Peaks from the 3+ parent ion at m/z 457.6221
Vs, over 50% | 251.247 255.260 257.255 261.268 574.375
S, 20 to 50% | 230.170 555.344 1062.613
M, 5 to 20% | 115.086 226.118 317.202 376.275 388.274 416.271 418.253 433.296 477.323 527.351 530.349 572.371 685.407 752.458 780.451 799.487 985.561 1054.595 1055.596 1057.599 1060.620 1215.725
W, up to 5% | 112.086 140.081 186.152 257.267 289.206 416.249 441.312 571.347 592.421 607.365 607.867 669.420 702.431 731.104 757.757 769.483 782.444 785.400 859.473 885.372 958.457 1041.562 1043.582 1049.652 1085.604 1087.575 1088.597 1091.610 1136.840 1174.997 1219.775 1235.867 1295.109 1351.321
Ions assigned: Imm-R-NH3 (112.086); tag ion (230.170); a1 (289.206); b1 (317.202); y1 (376.275); a2 (388.274); b2 (416.271); y2 (477.323); b3-NH3 (555.344); b3 (572.371); y3 (574.375); b4 (669.420); y4-NH3 (685.407); y4 (702.431); b5-NH3 (780.451); y5 (799.487)
Suggested sequence: [TMT6plex]-SVRPQPTK[TMT6plex], secure
Modified residues: a TMT 6/10/11-plex tag on the N-terminus and a TMT 6/10/11-plex tag on K8
Formula: C55[13C]8H109N15[15N]2O16
Taxon: Mytilus galloprovincialis
Measured neutral mass: 1369.844 Da

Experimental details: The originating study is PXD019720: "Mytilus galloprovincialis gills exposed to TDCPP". The specimen is from Mytilus galloprovincialis. Conditions of this sample: run type: fraction series; material: gills; mixed conditions: control, solvent control (acetone) and TDCPP 10 µg/L at 7 and 28 days; extract: high pH reversed-phase peptide fraction; fraction: fraction 7. Digestion enzyme: trypsin. What were the spectra measured on? LTQ Orbitrap Elite.